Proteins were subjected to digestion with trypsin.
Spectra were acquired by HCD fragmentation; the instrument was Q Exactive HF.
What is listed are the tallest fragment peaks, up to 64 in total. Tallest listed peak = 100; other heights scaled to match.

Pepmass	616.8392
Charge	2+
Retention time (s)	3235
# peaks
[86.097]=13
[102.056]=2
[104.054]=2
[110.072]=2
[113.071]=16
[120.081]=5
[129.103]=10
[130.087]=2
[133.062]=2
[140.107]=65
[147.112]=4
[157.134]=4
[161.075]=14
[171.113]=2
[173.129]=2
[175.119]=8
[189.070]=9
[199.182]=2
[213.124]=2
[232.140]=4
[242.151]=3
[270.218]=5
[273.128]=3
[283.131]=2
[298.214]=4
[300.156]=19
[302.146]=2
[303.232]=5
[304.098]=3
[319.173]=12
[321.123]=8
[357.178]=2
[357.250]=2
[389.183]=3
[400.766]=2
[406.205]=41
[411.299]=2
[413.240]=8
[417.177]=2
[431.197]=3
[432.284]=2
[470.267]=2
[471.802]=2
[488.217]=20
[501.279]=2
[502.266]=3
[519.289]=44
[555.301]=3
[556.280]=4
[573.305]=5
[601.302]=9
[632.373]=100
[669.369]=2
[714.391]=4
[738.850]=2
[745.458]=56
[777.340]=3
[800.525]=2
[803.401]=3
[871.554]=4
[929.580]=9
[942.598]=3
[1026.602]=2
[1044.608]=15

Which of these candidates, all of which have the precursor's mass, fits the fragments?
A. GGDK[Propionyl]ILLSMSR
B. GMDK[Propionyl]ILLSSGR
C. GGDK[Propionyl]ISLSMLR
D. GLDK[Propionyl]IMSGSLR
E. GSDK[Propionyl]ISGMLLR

The answer is GMDK[Propionyl]ILLSSGR, option B.

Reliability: high, 90%
Fragment matches:
175.119 y1 +R
232.140 y2 +G
319.173 y3 +S
406.205 y4 +S
519.289 y5 +L
632.373 y6 +L
745.458 y7 +I
929.580 y8 +K[Propionyl]
1044.608 y9 +D
189.070 b2 +GM
304.098 b3 +D
488.217 b4 +K[Propionyl]
601.302 b5 +I
714.391 b6 +L
302.146 y3-NH3
389.183 y4-NH3
502.266 y5-NH3
1026.602 y9-H2O
161.075 a2
573.305 a5
270.218 int(K[Propionyl]I-CO)
298.214 int(K[Propionyl]I)
300.156 int(DK[Propionyl])
411.299 int(K[Propionyl]IL)
413.240 int(DK[Propionyl]I)
431.197 int(MDK[Propionyl])
86.097 imm L/I
104.054 imm M